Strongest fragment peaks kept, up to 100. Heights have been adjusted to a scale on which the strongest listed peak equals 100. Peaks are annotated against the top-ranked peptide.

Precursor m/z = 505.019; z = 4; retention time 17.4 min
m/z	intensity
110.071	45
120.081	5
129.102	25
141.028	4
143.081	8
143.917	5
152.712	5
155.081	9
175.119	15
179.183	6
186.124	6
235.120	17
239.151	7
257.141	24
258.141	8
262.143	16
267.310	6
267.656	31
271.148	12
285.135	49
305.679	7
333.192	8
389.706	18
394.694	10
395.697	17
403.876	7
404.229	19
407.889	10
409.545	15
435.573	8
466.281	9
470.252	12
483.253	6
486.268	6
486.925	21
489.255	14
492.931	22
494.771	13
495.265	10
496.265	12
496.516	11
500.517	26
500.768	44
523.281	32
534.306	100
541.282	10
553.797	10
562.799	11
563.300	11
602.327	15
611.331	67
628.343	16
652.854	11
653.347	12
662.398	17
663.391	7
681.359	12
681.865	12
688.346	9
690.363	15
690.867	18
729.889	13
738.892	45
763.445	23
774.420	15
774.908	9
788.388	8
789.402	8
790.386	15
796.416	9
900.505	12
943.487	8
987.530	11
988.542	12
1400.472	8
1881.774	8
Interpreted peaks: imm. H 110.071, imm. F 120.081, int(PG) 155.081, y(1) 175.119, int(GK) 186.124, int(PH) 235.120, a(2) 257.141, b(5)-H2O^2+ 262.143, y(4)^2+ 267.656, b(5)^2+ 271.148, b(2) 285.135, int(FGK) 333.192, b(8)-H2O^2+ 389.706, int(FGKA) 404.229, y(10)^3+ 407.889, b(4) 470.252, y(13)^3+ 492.931, b(14)^3+ 495.265, parent-H2O^4+ 500.517, parent-NH3^4+ 500.768, b(5)-H2O 523.281, y(4) 534.306, b(5) 541.282, y(9)-H2O^2+ 553.797, y(9)^2+ 562.799, y(9)^2+ M+1 563.300, y(10)-H2O^2+ 602.327, y(10)^2+ 611.331, y(11)-H2O^2+ 652.854, y(11)-NH3^2+ 653.347, y(5) 662.398, y(12)-H2O^2+ 681.359, y(12)-H2O^2+ M+1 681.865, y(12)^2+ 690.363, y(12)^2+ M+1 690.867, y(13)-H2O^2+ 729.889, y(13)^2+ 738.892, y(6) 763.445, y(14)^2+ 774.420, b(8) 796.416, y(7) 900.505, y(8) 987.530, y(8) M+1 988.542
Sequence: HFGKAPGTPHSHTKPYVR
Confidence: high
Alternatives: none close
Mods: none | Elemental formula: C92H137N29O23 | Monoisotopic mass: 2016.0442 Da | Protein: Large ribosomal subunit protein eL18 (RPL18, Q07020) | Position in protein: 151-168 | Taxon: Homo sapiens | Observed mass: 2016.047 Da

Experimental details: The sample originates from Homo sapiens. Conditions of this sample: strain: HAP1; material: cells; genotype: ADO knockout, transfected with JUNB-FLAG plasmid; health: chronic myelogenous leukemia derived cell line; treatment: non-targeting control siRNA; dose: 25 nM siRNA; medium: IMDM; extract: JUNB-FLAG immunoprecipitation (Flag-Trap), Arg-C digest. Run on Orbitrap Eclipse, fragmented with HCD.